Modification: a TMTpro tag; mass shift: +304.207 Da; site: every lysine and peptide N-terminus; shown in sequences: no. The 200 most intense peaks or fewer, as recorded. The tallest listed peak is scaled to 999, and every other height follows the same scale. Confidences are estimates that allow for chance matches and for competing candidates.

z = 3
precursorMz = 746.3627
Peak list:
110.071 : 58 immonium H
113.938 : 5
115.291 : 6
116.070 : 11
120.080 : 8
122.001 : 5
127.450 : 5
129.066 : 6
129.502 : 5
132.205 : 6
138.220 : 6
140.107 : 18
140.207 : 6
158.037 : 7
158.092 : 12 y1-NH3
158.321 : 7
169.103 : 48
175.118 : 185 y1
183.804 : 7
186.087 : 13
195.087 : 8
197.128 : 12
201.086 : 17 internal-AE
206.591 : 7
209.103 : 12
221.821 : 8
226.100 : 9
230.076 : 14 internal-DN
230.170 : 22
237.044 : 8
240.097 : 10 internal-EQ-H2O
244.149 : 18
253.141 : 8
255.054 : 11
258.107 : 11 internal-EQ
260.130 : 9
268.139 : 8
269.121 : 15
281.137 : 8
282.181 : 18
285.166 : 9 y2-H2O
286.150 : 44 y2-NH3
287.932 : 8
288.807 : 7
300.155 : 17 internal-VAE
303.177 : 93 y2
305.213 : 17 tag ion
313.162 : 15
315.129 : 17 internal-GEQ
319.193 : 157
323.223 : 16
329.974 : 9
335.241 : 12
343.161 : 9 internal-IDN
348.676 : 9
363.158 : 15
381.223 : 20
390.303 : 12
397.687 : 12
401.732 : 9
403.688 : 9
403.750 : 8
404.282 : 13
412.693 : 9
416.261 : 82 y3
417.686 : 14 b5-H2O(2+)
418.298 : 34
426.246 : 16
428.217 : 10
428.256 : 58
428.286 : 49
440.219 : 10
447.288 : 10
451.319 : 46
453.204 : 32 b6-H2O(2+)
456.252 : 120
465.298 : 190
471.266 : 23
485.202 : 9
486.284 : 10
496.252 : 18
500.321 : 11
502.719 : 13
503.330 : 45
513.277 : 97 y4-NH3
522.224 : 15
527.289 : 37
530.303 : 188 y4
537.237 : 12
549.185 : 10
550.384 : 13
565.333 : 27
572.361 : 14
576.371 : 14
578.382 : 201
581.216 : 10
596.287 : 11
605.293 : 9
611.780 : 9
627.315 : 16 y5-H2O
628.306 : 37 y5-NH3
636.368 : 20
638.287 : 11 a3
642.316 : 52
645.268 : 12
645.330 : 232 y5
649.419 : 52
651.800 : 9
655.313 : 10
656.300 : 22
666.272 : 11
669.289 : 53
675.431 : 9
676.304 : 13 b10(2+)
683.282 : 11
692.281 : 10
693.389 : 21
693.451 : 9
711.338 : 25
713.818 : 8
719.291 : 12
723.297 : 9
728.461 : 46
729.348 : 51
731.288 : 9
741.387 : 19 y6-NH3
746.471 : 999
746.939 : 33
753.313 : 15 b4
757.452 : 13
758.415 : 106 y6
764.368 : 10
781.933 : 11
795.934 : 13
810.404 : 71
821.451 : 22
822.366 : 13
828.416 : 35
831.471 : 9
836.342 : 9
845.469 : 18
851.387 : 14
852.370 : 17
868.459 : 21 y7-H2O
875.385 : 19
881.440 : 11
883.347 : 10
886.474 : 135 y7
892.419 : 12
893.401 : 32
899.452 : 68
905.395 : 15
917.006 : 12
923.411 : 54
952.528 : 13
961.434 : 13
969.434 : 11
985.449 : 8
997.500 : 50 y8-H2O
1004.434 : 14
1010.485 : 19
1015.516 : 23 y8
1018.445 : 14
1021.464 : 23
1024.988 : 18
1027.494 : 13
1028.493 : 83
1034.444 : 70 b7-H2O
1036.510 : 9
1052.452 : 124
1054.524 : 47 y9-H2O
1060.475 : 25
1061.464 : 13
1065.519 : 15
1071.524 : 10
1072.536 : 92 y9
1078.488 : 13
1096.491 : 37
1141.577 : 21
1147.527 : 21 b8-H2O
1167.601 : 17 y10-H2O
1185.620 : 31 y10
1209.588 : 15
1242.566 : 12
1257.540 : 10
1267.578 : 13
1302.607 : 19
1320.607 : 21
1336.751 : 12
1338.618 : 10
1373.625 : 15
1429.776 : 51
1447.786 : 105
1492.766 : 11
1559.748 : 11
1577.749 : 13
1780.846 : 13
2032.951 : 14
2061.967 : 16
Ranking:
- HADSVAELGEQIDNLQR + a calcium ion in place of two protons (+37.947 Da) (site open) (90%)

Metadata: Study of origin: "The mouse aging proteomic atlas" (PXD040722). In terms of species, the sample is from Mus musculus. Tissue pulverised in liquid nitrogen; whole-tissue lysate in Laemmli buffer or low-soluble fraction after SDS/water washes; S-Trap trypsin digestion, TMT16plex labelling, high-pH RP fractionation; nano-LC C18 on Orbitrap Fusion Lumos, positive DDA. Experimental condition: strain: C57BL/6J; genotype: wild type; mixed in run: ages 6, 15, 24 and 30 months. Proteins were proteolysed with trypsin. Instrument | Orbitrap Fusion Lumos.